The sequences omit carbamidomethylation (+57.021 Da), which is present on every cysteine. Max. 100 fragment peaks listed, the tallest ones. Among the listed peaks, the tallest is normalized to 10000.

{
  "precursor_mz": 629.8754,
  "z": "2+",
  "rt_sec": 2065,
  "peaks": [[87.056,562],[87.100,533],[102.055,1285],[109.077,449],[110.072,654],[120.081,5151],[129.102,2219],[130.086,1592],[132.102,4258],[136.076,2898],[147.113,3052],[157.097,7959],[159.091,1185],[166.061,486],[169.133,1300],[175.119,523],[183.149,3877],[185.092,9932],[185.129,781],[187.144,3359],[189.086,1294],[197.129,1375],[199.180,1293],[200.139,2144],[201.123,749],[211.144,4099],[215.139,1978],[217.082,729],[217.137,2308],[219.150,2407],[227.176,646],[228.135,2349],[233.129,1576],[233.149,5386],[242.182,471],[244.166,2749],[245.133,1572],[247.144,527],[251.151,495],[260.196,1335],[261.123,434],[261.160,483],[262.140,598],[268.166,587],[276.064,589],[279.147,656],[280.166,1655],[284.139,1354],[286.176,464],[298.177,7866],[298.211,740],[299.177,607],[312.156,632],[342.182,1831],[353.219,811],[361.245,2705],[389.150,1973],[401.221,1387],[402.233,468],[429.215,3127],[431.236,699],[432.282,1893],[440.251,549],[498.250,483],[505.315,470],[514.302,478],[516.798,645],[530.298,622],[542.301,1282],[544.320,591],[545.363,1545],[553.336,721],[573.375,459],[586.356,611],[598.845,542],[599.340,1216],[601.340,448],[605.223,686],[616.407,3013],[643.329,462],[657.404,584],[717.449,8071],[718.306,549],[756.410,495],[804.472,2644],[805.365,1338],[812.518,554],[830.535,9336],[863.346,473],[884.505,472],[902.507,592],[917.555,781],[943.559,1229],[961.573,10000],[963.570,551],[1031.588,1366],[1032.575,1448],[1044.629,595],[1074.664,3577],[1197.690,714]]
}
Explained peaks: 147.113 y1; 260.196 y2; 361.245 y3; 432.282 y4; 545.363 y5; 616.407 y6; 717.449 y7; 830.535 y8; 961.573 y9; 1074.664 y10; 586.356 y11++; 185.092 b2; 298.177 b3; 429.215 b4; 542.301 b5; 129.102 y1-H2O; 130.086 y1-NH3; 812.518 y8-H2O; 943.559 y9-H2O; 280.166 b3-H2O; 157.097 a2; 401.221 a4; 183.149 int. PI-CO; 185.129 int. AL; 187.144 int. LT-CO; 197.129 int. LT-H2O; 211.144 int. PI; 215.139 int. LT; 217.137 int. IM-CO; 245.133 int. IM; 268.166 int. LTA-H2O; 286.176 int. LTA; 342.182 int. PIM
Top candidate: SPIMLTALATLK, probability 99%
Mods: none; Chemical formula: C57H103N13O16S; Monoisotopic mass: 1257.7366 Da; Error: -0.3 ppm; Backbone bonds with an ion: 11 of 11; Protein match: KN motif and ankyrin repeat domain-containing protein 2 (KANK2, Q63ZY3); Taxon: Homo sapiens; Observed mass: 1257.736 Da; Stretches of unproven order: none

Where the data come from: In terms of species, the sample is from Homo sapiens. Sample details: run type: fraction series; strain: Hep3B; material: cells; health: hepatocellular carcinoma; method: Q Exactive, data-dependent LC-MS/MS; fraction: fraction 22. Ions fragmented via HCD.